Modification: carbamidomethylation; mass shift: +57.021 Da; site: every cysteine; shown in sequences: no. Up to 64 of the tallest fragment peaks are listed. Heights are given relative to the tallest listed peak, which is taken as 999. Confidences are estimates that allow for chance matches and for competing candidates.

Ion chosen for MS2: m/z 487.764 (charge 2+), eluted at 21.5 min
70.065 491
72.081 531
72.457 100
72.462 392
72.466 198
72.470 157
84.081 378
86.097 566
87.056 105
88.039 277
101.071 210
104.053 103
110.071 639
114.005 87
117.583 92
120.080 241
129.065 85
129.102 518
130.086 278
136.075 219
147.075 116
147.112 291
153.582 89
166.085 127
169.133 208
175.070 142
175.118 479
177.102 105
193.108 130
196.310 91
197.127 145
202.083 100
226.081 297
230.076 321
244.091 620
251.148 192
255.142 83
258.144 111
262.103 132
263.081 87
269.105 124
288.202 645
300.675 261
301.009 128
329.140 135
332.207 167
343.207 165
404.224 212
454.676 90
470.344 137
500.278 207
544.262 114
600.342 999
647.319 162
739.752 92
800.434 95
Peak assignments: 70.065 immonium P | 72.081 immonium V | 86.097 immonium L/I | 147.075 a2 | 175.070 b2 | 175.118 y1 | 244.091 b3-H2O | 258.144 int(VSA) | 262.103 b3 | 300.675 y6++ | 404.224 y4 | 600.342 y6
Peptide candidates:
- SSSLPVSAAR | very high
PTMs: none
Molecular formula: C40H71N13O15
Calculated monoisotopic mass: 973.5193 Da
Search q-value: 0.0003
Protein's organism: Nitrospira moscoviensis
Observed mass: 973.513 Da

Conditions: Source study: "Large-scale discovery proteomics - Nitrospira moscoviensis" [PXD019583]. The biological material was derived from Nitrospira moscoviensis. Conditions of this sample: run type: fraction series; strain: M-1; genome: NZ_CP011801.1; material: cells; medium: NOB mineral salts medium with nitrite; setting: membrane bioreactor, steady state; extract: soluble protein fraction, high pH reversed-phase fractionated; fraction: high pH fraction 8. The proteins had been digested by trypsin. MS used: Q Exactive.